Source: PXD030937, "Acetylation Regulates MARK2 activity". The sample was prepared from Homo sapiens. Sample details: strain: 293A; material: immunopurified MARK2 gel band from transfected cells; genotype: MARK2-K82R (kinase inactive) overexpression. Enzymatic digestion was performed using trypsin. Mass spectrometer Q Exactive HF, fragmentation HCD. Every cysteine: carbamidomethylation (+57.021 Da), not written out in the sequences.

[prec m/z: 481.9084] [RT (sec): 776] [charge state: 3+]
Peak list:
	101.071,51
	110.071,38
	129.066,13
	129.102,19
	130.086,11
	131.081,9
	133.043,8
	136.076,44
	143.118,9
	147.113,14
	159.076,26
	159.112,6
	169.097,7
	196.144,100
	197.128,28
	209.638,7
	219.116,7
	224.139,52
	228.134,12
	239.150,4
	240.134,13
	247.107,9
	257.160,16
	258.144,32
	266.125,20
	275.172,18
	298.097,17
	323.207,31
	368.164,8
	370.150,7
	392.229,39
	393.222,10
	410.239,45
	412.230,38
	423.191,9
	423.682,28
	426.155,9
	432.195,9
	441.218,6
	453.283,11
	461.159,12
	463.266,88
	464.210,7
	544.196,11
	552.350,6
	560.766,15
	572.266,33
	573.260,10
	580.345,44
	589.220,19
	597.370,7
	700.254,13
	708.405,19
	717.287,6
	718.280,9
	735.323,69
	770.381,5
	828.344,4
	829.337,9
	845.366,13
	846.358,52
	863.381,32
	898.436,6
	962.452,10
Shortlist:
  [-17.0265]-QIVSAVQYCHQK | 99%
Calculated mass: 1442.6976 Da
Bond coverage: 8 of 11
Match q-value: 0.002
Measured neutral mass: 1442.703 Da
Order not fixed by the main ion series: Q1-V3, S4-A5
Fragment assignments: 101.071 [immonium Q]; 110.071 [immonium H]; 129.102 [y1-H2O]; 130.086 [y1-NH3]; 133.043 [immonium C(cam)]; 136.076 [immonium Y]; 147.113 [y1]; 197.128 [a2]; 257.160 [y2-H2O]; 258.144 [y2-NH3]; 275.172 [y2]; 368.164 [y5 2+]; 412.230 [y3]; 423.682 [y6-NH3 2+]; 426.155 [internal-CHQ]; 432.195 [y6 2+]; 461.159 [internal-YCH]; 560.766 [y9 2+]; 572.266 [y4]; 589.220 [internal-QYCH]; 735.323 [y5]; 846.358 [y6-NH3]; 863.381 [y6]; 962.452 [y7]